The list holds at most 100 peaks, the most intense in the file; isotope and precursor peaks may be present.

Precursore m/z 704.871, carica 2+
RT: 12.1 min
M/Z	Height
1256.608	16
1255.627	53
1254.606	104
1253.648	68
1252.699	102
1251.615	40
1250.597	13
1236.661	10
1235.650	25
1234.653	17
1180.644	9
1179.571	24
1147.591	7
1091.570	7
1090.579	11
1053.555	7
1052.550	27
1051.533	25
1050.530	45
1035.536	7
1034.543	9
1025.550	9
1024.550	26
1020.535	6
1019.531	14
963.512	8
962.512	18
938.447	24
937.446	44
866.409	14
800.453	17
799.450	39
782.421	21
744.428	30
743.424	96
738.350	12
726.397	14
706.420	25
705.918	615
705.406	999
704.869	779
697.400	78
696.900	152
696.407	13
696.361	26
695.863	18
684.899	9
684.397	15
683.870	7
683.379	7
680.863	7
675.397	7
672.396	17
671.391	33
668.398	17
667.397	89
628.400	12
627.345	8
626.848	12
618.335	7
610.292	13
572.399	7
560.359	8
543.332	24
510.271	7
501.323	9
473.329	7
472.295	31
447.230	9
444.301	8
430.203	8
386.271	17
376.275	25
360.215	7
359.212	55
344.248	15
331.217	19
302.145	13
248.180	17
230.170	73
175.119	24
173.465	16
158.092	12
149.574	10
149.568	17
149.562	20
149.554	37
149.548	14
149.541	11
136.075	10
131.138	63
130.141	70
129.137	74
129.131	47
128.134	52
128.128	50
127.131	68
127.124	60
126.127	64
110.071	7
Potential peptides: {"(tmt)-EIAQQYGAGSR": "99%"}
Mods: a TMT 6/10/11-plex tag on the N-terminus
Chemical formula: C57[13C]4H98N17[15N]O20
Calculated monoisotopic mass: 1407.7309 Da
Bond coverage: 10 of 10
Protein match: acetyl-CoA C-acetyltransferase (CTHT_0034340, G0S665)
Species: Chaetomium thermophilum
Peak labels: 126.127 -> reporter, 127.124 -> reporter, 127.131 -> reporter, 128.128 -> reporter, 128.134 -> reporter, 129.131 -> reporter, 129.137 -> reporter, 130.141 -> reporter, 131.138 -> reporter, 136.075 -> imm. Y, 158.092 -> y1-NH3, 175.119 -> y1, 230.170 -> tag ion, 302.145 -> y3-NH3, 331.217 -> a1, 359.212 -> b1, 360.215 -> b1 isotope, 430.203 -> y5-NH3, 444.301 -> a2, 447.230 -> y5, 472.295 -> b2, 543.332 -> b3, 610.292 -> y6, 671.391 -> b4, 672.396 -> b4 isotope, 695.863 -> precursor-H2O²⁺, 696.361 -> precursor-NH3²⁺, 704.869 -> precursor²⁺, 738.350 -> y7, 782.421 -> b5-NH3, 799.450 -> b5, 800.453 -> b5 isotope, 866.409 -> y8, 937.446 -> y9, 938.447 -> y9 isotope, 962.512 -> b6, 963.512 -> b6 isotope, 1019.531 -> b7, 1020.535 -> b7 isotope, 1050.530 -> y10, 1051.533 -> y10 isotope, 1090.579 -> b8, 1147.591 -> b9

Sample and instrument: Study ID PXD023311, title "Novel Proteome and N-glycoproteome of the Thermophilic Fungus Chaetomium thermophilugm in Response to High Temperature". Sample source (organism): Thermochaetoides thermophila. Conditions of this sample: strain: CGMCC 3.17990; material: mycelium; medium: CCM medium; time: 3 days growth; temperature: 30, 50 and 55 °C mixed in one TMT set; fraction: 2. Protein digestion was performed with trypsin. The peptide ions were fragmented by HCD; the mass spectrometer was Q Exactive Plus.